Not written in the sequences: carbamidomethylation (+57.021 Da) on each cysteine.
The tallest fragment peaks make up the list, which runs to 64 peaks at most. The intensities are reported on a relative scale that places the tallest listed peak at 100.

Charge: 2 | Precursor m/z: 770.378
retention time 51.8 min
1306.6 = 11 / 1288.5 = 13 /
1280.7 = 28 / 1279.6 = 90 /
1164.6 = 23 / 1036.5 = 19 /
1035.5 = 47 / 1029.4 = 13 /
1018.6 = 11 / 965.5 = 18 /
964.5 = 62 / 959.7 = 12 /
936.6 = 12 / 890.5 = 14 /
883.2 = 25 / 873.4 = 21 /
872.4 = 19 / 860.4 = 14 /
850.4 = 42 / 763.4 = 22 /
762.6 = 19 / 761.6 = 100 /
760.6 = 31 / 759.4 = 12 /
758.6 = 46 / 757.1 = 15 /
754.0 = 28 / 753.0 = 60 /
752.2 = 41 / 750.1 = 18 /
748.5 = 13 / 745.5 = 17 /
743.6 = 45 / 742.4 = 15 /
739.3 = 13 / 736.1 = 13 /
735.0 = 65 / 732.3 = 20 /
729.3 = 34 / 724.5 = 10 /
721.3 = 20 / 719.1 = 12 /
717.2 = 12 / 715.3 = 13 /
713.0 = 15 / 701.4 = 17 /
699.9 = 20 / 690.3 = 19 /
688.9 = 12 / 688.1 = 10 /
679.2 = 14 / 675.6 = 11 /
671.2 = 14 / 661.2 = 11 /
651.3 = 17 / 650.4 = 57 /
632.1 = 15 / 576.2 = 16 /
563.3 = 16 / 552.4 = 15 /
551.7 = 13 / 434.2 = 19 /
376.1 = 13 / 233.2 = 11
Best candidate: FIDEANSLSESISK (almost certain)
Mods: none | Chemical formula: C66H106N16O26 | Observed mass: 1538.741 Da | Residues the ladder does not order: F1-I2, S11-I12, S13-K14
Fragment annotation:
233.2	a2
376.1	b3
434.2	y4
563.3	y5
576.2	b5
650.4	y6
651.3	y6+i
690.3	b6
761.6	prec-H2O^2
763.4	y7
850.4	y8
872.4	b8-H2O
873.4	b8-NH3
890.5	b8
964.5	y9
965.5	y9+i
1035.5	y10
1036.5	y10+i
1164.6	y11
1279.6	y12
1280.7	y12+i
1288.5	b12-H2O
1306.6	b12

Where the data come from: The protein sample was treated with trypsin for digestion. MS/MS fragmentation: CID. Fragment masses are of low resolution, good to about 0.5 m/z.